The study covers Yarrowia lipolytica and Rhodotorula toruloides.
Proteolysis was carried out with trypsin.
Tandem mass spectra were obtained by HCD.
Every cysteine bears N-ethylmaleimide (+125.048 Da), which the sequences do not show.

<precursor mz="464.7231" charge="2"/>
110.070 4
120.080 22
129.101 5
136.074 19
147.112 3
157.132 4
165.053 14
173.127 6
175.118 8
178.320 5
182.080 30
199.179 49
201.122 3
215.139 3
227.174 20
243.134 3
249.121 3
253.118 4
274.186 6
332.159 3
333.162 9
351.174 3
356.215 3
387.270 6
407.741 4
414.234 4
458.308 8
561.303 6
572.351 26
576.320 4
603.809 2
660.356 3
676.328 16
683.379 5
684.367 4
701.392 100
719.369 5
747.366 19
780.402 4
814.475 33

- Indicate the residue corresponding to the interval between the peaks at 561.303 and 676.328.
  The interval measures 115.025 and matches aspartate (D), residue mass 115.027.

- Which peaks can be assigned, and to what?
    182.080 y1
  253.118 y2
  414.234 b4
  561.303 b5
  676.328 b6
  747.366 b7
  719.369 a7
  120.080 immonium F
  136.074 immonium Y

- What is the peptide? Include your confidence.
  KGDLFDAY
Assignment confidence: 95%
Next best: none close

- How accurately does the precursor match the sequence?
  That is an error of -2.3 ppm, since the calculated m/z is 464.7242.

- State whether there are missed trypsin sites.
  Missed cleavages: 1; C-terminal to K1.

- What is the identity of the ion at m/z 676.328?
  Identity of m/z 676.328: b6 - the first 6 residues (KGDLFD), charge 1+.

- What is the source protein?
  RHTO0S06e01376g1_1 (RHTO0S_06e01376g, A0A061AUX4, Rhodotorula toruloides), residues 98 to 105; number of other genes with the same peptide: 1.